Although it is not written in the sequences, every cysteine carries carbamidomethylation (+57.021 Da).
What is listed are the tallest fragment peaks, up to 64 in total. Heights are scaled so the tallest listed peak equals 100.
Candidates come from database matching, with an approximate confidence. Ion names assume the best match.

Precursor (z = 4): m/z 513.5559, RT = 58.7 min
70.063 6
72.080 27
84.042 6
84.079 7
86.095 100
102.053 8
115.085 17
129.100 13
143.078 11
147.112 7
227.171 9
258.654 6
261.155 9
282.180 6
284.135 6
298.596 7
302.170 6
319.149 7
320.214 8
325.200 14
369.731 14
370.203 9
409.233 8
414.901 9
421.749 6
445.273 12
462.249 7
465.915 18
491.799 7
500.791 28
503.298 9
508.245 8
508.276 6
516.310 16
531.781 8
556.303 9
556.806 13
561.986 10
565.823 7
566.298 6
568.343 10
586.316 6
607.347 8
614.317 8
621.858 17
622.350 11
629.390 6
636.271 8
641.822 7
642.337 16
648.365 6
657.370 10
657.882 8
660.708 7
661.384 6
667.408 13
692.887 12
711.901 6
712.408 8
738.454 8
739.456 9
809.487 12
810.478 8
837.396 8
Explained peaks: imm. P = 70.063 | imm. V = 72.080 | imm. K-NH3 = 84.079 | imm. L/I = 86.095 | y1-H2O+ = 129.100 | y1+ = 147.112 | y2+ = 261.155 | b7-H2O++ = 325.200 | b8++ = 369.731 | internal-ALAN = 370.203 | y12+++ = 414.901 | y4+ = 445.273 | y10++ = 500.791 | y5+ = 516.310 | y11-H2O++ = 556.303 | y11-NH3++ = 556.806 | b6+ = 568.343 | y12++ = 621.858 | y6+ = 629.390 | y13-H2O++ = 648.365 | y13++ = 657.370 | y20+++ = 660.708 | b7+ = 667.408 | y14++ = 692.887 | b15++ = 711.901 | b15++ M+1 = 712.408 | b8+ = 738.454 | b9+ = 809.487
First choice: AGLKPTVAAIEAGKDIALANK [0.99]
Modified residues: none | Formula: C91H159N25O28 | Theoretical neutral mass: 2050.1786 Da | Precursor error: +7.7 ppm | Matched intensity: 58% | Backbone bonds with an ion: 11 of 20 | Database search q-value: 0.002 | Neutral mass: 2050.194 Da | Order taken from the database: G2-T6, I10-E11, A12-D15, L18-A19

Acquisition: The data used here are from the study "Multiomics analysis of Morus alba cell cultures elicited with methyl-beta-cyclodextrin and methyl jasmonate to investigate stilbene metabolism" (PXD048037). The sample is from Morus alba. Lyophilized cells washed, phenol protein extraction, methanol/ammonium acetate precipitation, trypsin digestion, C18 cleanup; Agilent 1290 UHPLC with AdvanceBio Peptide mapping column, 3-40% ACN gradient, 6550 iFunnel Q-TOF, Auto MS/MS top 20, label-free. The digestion used trypsin. Mass spectrometer: 6550 iFunnel Q-TOF LC/MS. Fragmentation method: CID.